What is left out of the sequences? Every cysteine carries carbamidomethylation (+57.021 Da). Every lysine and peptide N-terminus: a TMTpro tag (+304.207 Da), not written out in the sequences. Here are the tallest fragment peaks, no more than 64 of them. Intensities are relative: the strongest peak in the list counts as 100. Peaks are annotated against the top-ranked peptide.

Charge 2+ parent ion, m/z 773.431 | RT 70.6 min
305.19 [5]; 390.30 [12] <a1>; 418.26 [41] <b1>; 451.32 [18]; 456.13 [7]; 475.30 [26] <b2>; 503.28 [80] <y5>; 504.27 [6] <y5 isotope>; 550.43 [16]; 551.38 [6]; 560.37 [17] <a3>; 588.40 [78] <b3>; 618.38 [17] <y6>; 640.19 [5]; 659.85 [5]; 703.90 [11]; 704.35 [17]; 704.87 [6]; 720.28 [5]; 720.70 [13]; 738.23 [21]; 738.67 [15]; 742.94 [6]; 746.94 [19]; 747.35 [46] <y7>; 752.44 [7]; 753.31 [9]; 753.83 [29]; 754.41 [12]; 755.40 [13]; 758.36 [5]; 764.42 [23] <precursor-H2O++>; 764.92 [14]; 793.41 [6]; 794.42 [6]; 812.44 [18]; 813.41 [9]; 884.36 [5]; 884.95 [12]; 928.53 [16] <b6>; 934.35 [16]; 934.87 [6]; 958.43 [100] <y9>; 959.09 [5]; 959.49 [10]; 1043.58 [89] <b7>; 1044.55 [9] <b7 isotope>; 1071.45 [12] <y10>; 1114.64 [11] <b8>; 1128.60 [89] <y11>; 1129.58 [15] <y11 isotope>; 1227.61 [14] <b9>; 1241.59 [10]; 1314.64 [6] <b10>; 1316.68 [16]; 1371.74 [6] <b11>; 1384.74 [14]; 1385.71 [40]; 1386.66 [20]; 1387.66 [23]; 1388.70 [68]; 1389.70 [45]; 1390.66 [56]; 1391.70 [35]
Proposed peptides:
- LGLPNEDALSGR, firm
Theoretical neutral mass: 1544.8483 Da
Observed mass: 1544.847 Da
Order not fixed by the main ion series: P4-N5

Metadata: The sample under study is from Streptomyces formicae. Sample conditions: material: whole-cell biomass; medium: SFM agar; time: 5 days growth. Protease used: trypsin. Mass spectrometer Orbitrap Eclipse, fragmentation CID. Fragment m/z values are accurate only to about 0.5.